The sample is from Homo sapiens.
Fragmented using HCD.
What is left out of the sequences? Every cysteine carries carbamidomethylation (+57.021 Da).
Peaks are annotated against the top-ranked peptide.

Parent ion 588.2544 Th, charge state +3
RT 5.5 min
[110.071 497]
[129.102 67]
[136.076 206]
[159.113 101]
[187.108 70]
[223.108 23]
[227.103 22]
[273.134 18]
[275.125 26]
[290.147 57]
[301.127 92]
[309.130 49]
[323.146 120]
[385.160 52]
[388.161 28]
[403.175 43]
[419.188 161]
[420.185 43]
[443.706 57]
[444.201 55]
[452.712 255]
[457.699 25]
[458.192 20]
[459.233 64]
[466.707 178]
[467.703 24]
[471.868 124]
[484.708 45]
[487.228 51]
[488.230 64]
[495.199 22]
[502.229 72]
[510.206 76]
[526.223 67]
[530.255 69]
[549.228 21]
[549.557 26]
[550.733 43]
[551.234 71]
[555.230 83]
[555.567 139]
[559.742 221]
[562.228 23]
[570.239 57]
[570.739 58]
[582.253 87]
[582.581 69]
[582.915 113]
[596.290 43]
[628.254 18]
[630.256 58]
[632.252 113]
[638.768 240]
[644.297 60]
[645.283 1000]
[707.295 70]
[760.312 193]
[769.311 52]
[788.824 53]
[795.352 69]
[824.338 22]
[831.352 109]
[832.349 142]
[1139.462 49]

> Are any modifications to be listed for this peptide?
No, none.

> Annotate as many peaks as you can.
y2 +RD	290.147
y3 +E	419.188
y5 +PE	645.283
y5²⁺	323.146
y6 +D	760.312
y7 +A	831.352
y8²⁺ +H	484.708
y10 +GN	1139.462
y10²⁺	570.239
y11²⁺ +H	638.768
y12²⁺ +H	707.295
y12³⁺	471.868
y13²⁺ +Y	788.824
y13³⁺	526.223
y14²⁺ +S	832.349
y14³⁺	555.230
b2 +VS	187.108
b4 +YH	487.228
b7 +HGN	795.352
b8²⁺ +H	466.707
b9²⁺ +A	502.229
b10²⁺ +D	559.742
y5-NH3	628.254
y11-NH3²⁺	630.256
b8-H2O²⁺	457.699
b8-NH3²⁺	458.192
b10-H2O²⁺	550.733
b10-NH3²⁺	551.234
a2	159.113
a4	459.233
prec-H2O³⁺	582.253
prec-NH3³⁺	582.581
int. PE	227.103
int. YH-CO	273.134
int. HH	275.125
int. YH	301.127
int. HGN	309.130
int. SYH	388.161
imm H	110.071
imm Y	136.076
y14³⁺+i	555.567
y10²⁺+i	570.739
prec-NH3³⁺+i	582.915

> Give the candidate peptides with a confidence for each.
{"VSYHHGNHADPEERD": "99%"}